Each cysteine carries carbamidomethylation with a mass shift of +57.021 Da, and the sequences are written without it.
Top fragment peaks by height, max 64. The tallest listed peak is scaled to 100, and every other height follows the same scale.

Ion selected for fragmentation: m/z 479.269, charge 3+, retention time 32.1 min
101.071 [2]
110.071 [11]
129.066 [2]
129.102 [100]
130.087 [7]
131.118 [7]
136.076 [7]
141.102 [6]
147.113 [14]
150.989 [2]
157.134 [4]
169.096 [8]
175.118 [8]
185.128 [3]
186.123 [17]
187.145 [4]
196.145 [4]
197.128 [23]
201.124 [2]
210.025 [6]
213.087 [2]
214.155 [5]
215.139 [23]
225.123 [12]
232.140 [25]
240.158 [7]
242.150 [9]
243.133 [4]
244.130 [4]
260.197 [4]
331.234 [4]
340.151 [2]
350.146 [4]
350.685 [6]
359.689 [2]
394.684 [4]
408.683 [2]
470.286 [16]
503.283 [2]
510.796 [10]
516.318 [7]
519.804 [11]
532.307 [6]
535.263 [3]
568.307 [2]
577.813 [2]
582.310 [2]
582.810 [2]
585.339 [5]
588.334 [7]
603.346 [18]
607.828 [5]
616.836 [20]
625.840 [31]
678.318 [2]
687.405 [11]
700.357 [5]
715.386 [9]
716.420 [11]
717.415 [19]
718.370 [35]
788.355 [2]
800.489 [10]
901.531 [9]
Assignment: GKPDHTLVEQALK
Confidence: 99%
Alternatives: none found
Modified residues: none | Calculated monoisotopic mass: 1434.7831 Da | Share of listed intensity explained: 46% | Bonds covered: 9 of 12 | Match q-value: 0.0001 | Protein match: Ferredoxin-dependent glutamate synthase 2 (gltS, P55038) | Protein positions: 47-59 | Observed mass: 1434.785 Da
Peak annotations:
* 101.071 = Imm-Q
* 110.071 = Imm-H
* 129.102 = y1-18
* 130.087 = y1-17
* 147.113 = y1
* 169.096 = b2-17
* 186.123 = b2
* 260.197 = y2
* 331.234 = y3
* 350.146 = internal PDH
* 510.796 = y9-18^2
* 519.804 = y9^2
* 535.263 = b5
* 568.307 = y10-18^2
* 588.334 = y5
* 616.836 = y11-18^2
* 625.840 = y11^2
* 687.405 = y6
* 800.489 = y7
* 901.531 = y8

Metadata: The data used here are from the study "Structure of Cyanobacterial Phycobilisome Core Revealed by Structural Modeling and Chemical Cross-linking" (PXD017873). organism=Synechocystis sp. PCC 6803 substr. GT-S. Recorded for this sample: treatment: BS3 chemical cross-linking. Peptides were generated by digestion with trypsin. Measurements were performed with Q Exactive HF as the instrument.